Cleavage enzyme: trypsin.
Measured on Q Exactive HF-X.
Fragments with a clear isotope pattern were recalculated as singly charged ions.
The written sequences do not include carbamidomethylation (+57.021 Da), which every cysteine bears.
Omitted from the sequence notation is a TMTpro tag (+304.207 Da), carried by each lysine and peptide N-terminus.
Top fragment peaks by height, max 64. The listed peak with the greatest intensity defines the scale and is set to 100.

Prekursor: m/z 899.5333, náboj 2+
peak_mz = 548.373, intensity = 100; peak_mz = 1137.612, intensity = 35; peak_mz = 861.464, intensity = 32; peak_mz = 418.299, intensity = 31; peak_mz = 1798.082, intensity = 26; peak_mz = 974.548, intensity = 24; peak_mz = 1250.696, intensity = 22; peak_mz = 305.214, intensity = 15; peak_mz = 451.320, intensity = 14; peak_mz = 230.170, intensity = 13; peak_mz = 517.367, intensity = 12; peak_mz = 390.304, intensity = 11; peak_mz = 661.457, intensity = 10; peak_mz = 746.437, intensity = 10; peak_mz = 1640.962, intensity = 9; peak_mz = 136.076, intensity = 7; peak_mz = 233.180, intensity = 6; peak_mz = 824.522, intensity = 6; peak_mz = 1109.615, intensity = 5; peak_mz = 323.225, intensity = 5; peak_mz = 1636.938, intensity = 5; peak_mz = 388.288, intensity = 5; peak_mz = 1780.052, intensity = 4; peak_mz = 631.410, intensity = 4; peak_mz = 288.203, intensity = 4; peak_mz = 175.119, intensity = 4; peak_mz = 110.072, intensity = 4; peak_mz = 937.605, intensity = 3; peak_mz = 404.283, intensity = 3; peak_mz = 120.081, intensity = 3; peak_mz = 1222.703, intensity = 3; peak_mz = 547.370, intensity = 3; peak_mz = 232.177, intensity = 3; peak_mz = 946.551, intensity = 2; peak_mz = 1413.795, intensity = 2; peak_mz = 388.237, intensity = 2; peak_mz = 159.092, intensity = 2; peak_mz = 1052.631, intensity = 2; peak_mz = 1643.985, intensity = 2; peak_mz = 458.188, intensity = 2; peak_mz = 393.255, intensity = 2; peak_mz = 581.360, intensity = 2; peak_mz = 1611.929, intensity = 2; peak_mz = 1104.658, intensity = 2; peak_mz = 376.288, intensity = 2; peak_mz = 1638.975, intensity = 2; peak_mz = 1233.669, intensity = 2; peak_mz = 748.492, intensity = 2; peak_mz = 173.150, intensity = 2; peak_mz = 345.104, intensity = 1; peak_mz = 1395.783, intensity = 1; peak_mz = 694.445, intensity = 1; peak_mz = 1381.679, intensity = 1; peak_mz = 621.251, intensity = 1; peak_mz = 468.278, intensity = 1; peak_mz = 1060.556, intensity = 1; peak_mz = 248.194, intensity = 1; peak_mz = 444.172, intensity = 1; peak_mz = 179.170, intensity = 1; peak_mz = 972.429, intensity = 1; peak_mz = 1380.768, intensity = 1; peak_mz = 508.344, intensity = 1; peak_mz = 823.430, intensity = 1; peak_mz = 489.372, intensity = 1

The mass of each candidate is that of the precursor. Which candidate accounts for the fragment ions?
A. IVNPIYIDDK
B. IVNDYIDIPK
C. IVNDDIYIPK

IVNDDIYIPK, option C.

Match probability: 0.99
Fragment matches:
548.373 → y2+
1137.612 → b7+
861.464 → b5+
418.299 → b1+
974.548 → b6+
1250.696 → b8+
305.214 → whole tag
451.320 → y1+
517.367 → b2+
390.304 → a1+
661.457 → y3+
746.437 → b4+
136.076 → Imm-Y
824.522 → y4+
1109.615 → a7+
631.410 → b3+
937.605 → y5+
1222.703 → a8+
946.551 → a6+
1052.631 → y6+
458.188 → int NDDI
1233.669 → b8-NH3+
345.104 → int NDD
444.172 → int VNDD
1380.768 → y9+
489.372 → a2+